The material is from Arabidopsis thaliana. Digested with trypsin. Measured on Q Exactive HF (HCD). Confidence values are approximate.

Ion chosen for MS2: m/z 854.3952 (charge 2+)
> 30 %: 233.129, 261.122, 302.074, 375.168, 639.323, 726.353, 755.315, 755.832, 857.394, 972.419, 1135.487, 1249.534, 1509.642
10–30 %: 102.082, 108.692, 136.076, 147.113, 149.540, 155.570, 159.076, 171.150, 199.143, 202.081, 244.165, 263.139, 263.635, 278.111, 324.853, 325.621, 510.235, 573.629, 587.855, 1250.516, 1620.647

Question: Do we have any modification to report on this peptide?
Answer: No modification to report.

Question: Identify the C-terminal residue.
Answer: That is arginine (R).

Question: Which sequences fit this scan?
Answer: VVPYNYDMSPYGFR [99%]

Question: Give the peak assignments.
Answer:
imm(Y) 136.08
a2 171.15
b2 199.14
int(PY-CO) 233.13
int(PY) 261.12
int(YN) 278.11
int(PYN) 375.17
y5 639.32
y6 726.35
y12(2+) 755.32
y7 857.39
y8 972.42
y9 1135.49
y10 1249.53
y12 1509.64

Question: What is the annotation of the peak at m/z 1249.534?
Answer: You are looking at y10 at m/z 1249.534, which corresponds to the last 10 residues (NYDMSPYGFR), charge 1+.